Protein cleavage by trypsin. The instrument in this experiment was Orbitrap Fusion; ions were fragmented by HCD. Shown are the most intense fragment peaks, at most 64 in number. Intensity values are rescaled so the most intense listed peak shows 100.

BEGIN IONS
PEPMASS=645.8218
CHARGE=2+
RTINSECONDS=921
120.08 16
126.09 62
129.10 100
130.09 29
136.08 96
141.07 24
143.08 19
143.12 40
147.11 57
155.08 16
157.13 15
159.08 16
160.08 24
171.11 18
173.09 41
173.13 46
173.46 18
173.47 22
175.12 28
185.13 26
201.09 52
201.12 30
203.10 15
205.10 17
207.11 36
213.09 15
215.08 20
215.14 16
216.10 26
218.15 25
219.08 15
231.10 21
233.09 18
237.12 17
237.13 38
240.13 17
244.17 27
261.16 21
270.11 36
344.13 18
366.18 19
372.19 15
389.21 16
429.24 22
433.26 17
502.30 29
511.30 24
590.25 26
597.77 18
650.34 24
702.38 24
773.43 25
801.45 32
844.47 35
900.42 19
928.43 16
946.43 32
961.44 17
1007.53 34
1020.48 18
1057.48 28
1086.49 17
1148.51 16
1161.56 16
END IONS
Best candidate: MTEQGEIIQNK [secure]
Calculated mass: 1289.6286 Da | Precursor mass error: +0.4 ppm | Share of listed intensity explained: 21% | Bonds covered: 6 of 10 | Residues whose order the peaks leave open: M1-T2, E3-Q4, G5-I7
Annotated peaks:
y1 +K	147.11
y2 +N	261.16
y3 +Q	389.21
y4 +I	502.30
y7 +GEI	801.45
b2 +MT	233.09
y1-H2O	129.10
y1-NH3	130.09
y3-NH3	372.19
b2-H2O	215.08
b3-H2O	344.13
a2	205.10